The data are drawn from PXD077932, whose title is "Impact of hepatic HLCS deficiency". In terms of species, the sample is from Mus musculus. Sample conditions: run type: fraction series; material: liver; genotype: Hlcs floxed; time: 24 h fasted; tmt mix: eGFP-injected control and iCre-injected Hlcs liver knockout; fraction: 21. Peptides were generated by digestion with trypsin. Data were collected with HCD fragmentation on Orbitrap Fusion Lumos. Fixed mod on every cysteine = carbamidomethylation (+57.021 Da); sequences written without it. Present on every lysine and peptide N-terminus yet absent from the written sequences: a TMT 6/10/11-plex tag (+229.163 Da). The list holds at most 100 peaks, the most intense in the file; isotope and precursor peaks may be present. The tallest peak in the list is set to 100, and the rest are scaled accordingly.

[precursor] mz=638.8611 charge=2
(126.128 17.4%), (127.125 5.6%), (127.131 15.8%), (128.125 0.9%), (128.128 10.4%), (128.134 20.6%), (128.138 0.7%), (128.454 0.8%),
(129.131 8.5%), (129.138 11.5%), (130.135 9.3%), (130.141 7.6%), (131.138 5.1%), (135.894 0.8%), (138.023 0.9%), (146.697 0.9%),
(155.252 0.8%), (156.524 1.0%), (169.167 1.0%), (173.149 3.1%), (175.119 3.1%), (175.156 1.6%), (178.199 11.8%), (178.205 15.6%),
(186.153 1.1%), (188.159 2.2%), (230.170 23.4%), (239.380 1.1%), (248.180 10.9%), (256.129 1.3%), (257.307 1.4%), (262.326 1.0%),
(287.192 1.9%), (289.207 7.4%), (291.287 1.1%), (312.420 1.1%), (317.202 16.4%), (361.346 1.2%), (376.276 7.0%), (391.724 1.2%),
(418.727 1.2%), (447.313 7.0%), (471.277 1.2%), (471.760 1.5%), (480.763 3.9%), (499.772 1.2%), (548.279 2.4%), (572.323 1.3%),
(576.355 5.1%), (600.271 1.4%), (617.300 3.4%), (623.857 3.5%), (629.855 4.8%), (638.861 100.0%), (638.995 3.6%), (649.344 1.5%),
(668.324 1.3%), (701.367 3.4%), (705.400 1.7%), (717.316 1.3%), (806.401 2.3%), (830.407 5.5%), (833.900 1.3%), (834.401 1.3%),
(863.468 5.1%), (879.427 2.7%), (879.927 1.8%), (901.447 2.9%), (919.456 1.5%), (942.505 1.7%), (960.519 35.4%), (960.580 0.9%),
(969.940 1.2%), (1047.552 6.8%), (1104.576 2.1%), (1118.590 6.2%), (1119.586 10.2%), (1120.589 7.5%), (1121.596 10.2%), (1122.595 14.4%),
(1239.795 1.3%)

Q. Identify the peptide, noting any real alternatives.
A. SPGTEEAK
How sure: near certain, 99%

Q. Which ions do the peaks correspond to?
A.
* 126.128 = reporter ion
* 127.125 = reporter ion
* 127.131 = reporter ion
* 128.125 = reporter ion
* 128.128 = reporter ion
* 128.134 = reporter ion
* 128.138 = reporter ion
* 129.131 = reporter ion
* 129.138 = reporter ion
* 130.135 = reporter ion
* 130.141 = reporter ion
* 131.138 = reporter ion
* 230.170 = intact tag
* 256.129 = int PGT
* 289.207 = a1
* 317.202 = b1
* 376.276 = y1
* 447.313 = y2
* 471.277 = b3
* 471.760 = y7-H2O^2
* 480.763 = y7^2
* 572.323 = b4
* 576.355 = y3
* 629.855 = precursor-H2O^2
* 638.861 = precursor^2
* 701.367 = b5
* 705.400 = y4
* 830.407 = b6
* 863.468 = y6
* 901.447 = b7
* 942.505 = y7-H2O
* 960.519 = y7

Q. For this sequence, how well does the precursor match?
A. Calculation gives m/z 638.8611, hence an error of 0.0 ppm.